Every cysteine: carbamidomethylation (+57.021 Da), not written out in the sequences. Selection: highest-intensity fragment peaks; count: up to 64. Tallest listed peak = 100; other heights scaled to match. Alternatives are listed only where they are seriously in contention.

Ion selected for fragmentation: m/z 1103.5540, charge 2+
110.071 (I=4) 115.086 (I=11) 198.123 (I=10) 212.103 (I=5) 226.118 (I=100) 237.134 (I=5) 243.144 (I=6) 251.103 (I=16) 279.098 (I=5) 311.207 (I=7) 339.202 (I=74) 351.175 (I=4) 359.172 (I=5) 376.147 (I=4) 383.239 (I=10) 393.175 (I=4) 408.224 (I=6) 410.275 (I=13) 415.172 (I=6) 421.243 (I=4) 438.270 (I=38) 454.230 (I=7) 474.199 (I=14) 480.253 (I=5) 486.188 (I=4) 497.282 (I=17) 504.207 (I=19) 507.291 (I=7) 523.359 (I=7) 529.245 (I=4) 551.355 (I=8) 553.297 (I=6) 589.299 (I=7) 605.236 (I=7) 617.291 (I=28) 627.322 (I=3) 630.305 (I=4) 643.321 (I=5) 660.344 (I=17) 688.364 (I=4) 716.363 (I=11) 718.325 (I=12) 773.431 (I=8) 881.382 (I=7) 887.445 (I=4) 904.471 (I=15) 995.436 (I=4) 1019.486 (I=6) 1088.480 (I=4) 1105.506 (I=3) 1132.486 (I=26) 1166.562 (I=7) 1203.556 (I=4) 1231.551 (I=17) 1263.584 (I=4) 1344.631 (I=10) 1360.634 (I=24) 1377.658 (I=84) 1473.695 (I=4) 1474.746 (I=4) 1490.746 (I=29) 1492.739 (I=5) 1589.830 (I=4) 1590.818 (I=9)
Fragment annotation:
* 383.239 = y3 +HVK
* 497.282 = y4 +N
* 660.344 = y5 +Y
* 773.431 = y6 +L
* 904.471 = y7 +M
* 1019.486 = y8 +D
* 1166.562 = y9 +F
* 1377.658 = y11 +PN
* 1490.746 = y12 +L
* 1589.830 = y13 +V
* 279.098 = b2 +DY
* 376.147 = b3 +P
* 504.207 = b4 +Q
* 617.291 = b5 +L
* 716.363 = b6 +V
* 480.253 = y4-NH3
* 643.321 = y5-NH3
* 887.445 = y7-NH3
* 1263.584 = y10-NH3
* 1360.634 = y11-NH3
* 1473.695 = y12-NH3
* 251.103 = a2
* 589.299 = a5
* 688.364 = a6
* 198.123 = int PQ-CO
* 212.103 = int PN
* 226.118 = int PQ
* 237.134 = int HV
* 339.202 = int PQL
* 351.175 = int NHV
* 359.172 = int PNF
* 415.172 = int YNH
* 438.270 = int PQLV
* 474.199 = int PNFD
* 551.355 = int PQLVL
* 605.236 = int PNFDM
* 718.325 = int PNFDML
* 110.071 = Imm-H
Proposed peptides:
1. DYPQLVLPNFDMLYNHVK	0.99
Mods: none
Intensity explained: 77%
Precursor neutral mass: 2205.093 Da
Stretches of unproven order: D1-Y2, P8-N9, H16-K18

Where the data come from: enzyme=trypsin. Instrument | Orbitrap Fusion Lumos.